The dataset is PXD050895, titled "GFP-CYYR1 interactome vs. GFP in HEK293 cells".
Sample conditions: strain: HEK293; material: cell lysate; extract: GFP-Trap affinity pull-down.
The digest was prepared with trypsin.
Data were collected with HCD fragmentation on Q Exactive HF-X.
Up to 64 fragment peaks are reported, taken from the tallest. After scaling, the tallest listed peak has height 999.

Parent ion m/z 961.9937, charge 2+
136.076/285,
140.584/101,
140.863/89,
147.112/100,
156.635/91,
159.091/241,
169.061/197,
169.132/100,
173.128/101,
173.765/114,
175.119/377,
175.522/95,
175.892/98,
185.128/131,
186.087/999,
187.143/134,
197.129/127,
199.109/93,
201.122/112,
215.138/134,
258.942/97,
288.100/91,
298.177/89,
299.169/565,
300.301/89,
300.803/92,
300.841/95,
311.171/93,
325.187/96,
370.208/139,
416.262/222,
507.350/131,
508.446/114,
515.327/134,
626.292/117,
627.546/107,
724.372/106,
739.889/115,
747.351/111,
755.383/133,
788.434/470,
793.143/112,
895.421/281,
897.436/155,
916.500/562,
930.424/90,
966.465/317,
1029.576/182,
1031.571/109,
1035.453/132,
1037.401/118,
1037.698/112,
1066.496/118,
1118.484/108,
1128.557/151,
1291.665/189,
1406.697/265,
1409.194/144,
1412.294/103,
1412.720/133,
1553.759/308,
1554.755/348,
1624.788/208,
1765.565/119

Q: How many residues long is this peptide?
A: Peptide length = 17 residues.

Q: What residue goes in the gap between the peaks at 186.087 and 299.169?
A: They sit 113.082 apart, and that matches leucine or isoleucine (L/I) (residue mass 113.084).

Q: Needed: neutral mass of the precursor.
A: 1921.973 Da, obtained as 2 × (m/z − 1.00728).

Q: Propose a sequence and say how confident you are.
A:
1. GQIAFDDFIQGCIVLQR (0.99)

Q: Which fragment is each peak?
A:
169.061	b2-NH3
175.119	y1
185.128	int(IA)
186.087	b2
299.169	b3
370.208	b4
416.262	y3
515.327	y4
788.434	y7
916.500	y8
1029.576	y9
1291.665	y11
1406.697	y12
1553.759	y13
1554.755	y13 isotope
1624.788	y14

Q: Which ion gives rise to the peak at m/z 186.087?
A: The m/z 186.087 peak is b2, meaning the first 2 residues (GQ), charge 1+.

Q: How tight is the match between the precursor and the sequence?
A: Compared with the calculated m/z (961.9933), the error amounts to +0.4 ppm.

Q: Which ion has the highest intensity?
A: The ion b2 accounts for m/z 186.087: the first 2 residues (GQ), charge 1+.

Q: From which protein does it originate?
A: Programmed cell death protein 6 (PDCD6, O75340), residues 144 to 160.